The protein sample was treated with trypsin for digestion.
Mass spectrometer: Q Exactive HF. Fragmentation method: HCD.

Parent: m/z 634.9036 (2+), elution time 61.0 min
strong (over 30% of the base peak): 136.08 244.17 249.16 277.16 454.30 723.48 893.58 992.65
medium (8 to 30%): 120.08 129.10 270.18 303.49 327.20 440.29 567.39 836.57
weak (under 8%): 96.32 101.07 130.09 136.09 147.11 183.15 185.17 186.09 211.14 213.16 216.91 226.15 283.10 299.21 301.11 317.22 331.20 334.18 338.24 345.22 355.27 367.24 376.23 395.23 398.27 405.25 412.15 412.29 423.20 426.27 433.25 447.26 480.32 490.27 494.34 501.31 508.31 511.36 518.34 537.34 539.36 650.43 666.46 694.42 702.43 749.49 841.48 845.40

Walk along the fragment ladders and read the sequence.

The neutral mass of the precursor (m/z 634.9036, 2+) is 1267.793 Da.

y series, C-terminal residue first, counted from water plus a proton (19.018):
y1 147.11: +128.09 = K
y2 244.17: +97.06 = P
y4 454.30: +210.13 = a mass that would fit L/I + P
y5 567.39: +113.09 = L/I
y6 666.46: +99.07 = V
y7 723.48: +57.02 = G
y8 836.57: +113.09 = L/I
y9 893.58: +57.01 = G
y10 992.65: +99.07 = V
Subtracting the last y ion from MH+: 276.15 = a mass that would fit L/I + Y

From a start of one proton (1.007), the b ions read from the N-terminal end:
b2 277.16: +276.15 = a mass that would fit L/I + Y
b3 376.23: +99.07 = V
b4 433.25: +57.02 = G
b 702.43: +269.18 = a mass that would fit L/I + R

The steps fix {276.15}VGLGVL{210.13}PK, where a mass stands for residues that they leave open. I and L are not distinguished.

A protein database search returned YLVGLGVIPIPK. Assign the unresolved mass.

276.15: YL, 276.147 by calculation
210.13: PI, 210.137 by calculation
The peptide's calculated mass is 1267.790 Da.

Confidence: 0.99
Explained peaks: y1 +K at 147.11, y2 +P at 244.17, y4 +PI at 454.30, y5 +I at 567.39, y6 +V at 666.46, y7 +G at 723.48, y8 +L at 836.57, y9 +G at 893.58, y10 +V at 992.65, b2 +YL at 277.16, b3 +V at 376.23, b4 +G at 433.25, b7 +LGV at 702.43, y1-H2O at 129.10, y1-NH3 at 130.09, y2-H2O at 226.15, a2 at 249.16, a4 at 405.25, internal IP-CO at 183.15, internal LV-CO at 185.17, internal IP at 211.14, internal LV at 213.16, internal LVG at 270.18, internal VGLG at 327.20, internal GVIP at 367.24, immonium Y at 136.08
Likely interfering peptide: QDGQFSVLFTK, charge 2, m/z 635.33; its peaks: b3 at 301.11, y3 at 395.23, y4 at 508.31, y6 at 694.42